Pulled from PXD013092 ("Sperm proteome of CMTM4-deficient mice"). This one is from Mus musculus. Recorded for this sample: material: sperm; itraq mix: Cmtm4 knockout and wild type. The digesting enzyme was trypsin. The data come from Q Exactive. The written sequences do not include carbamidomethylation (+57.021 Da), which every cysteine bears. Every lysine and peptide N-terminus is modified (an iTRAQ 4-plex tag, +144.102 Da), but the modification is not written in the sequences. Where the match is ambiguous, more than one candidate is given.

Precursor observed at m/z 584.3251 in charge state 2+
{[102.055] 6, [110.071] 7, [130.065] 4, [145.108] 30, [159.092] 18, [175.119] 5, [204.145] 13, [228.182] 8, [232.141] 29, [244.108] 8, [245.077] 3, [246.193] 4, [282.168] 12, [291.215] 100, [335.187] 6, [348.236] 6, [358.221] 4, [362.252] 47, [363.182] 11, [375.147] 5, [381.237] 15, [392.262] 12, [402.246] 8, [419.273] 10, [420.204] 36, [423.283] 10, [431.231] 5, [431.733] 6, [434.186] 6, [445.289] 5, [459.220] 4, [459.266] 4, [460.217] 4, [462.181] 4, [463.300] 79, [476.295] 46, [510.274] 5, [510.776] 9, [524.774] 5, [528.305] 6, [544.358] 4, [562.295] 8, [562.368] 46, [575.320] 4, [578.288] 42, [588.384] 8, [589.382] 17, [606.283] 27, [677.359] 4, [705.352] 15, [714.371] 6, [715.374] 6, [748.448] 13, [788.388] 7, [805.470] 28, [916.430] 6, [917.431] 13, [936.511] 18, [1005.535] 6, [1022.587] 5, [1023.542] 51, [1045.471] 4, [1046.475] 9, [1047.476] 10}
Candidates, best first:
1) SMGWVTAK, 0.99
Mods: only the fixed ones
Mass error: -0.4 ppm
Share of listed intensity explained: 62%
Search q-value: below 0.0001
Observed mass: 1166.636 Da
Stretches of unproven order: none
Peak labels: 291.215 = y_1+ +K, 362.252 = y_2+ +A, 463.300 = y_3+ +T, 562.368 = y_4+ +V, 748.448 = y_5+ +W, 805.470 = y_6+ +G, 936.511 = y_7+ +M, 232.141 = b_1+ +S, 363.182 = b_2+ +M, 420.204 = b_3+ +G, 606.283 = b_4+ +W, 705.352 = b_5+ +V, 445.289 = y_3-H2O+, 544.358 = y_4-H2O+, 788.388 = b_6-H2O+, 204.145 = a_1+, 335.187 = a_2+, 578.288 = a_4+, 677.359 = a_5+, 575.320 = parent-H2O++, 244.108 = internal GW, 375.147 = internal MGW, 159.092 = Imm-W, 145.108 = intact tag